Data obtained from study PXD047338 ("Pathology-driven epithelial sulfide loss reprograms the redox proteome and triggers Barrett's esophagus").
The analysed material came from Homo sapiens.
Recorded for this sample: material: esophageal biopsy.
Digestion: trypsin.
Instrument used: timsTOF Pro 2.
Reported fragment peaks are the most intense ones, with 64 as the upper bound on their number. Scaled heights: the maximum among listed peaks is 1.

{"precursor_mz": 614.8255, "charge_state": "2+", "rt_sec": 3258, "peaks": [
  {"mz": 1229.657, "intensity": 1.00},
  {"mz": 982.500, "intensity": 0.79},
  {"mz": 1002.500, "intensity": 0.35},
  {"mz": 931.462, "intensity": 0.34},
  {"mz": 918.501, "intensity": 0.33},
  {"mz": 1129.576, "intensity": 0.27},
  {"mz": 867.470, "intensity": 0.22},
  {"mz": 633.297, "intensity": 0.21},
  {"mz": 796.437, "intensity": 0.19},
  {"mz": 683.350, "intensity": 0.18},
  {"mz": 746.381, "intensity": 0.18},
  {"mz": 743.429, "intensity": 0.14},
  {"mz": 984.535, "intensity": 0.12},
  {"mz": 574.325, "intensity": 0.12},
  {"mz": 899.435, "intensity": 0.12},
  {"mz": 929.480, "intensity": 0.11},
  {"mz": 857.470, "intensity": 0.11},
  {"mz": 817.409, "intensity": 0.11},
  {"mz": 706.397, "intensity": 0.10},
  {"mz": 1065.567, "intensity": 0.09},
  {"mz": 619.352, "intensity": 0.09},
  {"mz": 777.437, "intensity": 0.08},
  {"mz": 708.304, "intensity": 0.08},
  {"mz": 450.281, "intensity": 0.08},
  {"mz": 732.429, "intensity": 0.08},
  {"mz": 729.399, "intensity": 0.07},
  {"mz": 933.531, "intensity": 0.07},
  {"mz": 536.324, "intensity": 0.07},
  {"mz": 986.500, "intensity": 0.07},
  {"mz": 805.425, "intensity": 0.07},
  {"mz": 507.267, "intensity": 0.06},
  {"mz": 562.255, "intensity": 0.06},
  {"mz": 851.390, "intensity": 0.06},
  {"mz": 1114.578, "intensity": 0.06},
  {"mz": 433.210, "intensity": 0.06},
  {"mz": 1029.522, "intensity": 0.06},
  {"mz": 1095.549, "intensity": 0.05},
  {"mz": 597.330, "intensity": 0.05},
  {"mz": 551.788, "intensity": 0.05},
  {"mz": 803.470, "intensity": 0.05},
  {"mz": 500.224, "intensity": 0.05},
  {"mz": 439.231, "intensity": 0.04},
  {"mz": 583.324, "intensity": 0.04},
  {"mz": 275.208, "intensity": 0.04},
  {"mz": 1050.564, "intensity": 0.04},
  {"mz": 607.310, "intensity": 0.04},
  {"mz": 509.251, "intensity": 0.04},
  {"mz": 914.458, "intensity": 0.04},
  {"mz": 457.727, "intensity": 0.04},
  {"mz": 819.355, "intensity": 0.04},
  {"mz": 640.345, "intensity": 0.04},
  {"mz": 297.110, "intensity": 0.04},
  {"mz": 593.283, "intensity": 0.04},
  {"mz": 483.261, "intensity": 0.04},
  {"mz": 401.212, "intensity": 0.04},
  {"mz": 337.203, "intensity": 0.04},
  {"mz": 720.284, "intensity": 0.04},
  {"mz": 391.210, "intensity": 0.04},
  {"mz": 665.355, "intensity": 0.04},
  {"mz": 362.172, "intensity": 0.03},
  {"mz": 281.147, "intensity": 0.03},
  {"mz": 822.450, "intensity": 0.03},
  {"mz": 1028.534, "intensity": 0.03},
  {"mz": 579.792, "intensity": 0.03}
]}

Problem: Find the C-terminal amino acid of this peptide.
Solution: Lysine, symbol K.

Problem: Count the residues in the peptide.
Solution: 10 residues.

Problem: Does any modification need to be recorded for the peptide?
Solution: Yes (oxidation on M6).

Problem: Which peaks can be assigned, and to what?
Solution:
  982.500 y8
  918.501 y8-64
  1129.576 y9
  867.470 y7
  796.437 y6
  683.350 y5
  1065.567 y9-64
  536.324 y4
  433.210 b4
  275.208 y2
  362.172 b3

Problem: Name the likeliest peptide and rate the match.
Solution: VFDAIM[Oxidation]NFKK, 0.99

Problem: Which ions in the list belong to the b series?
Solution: b3 and b4.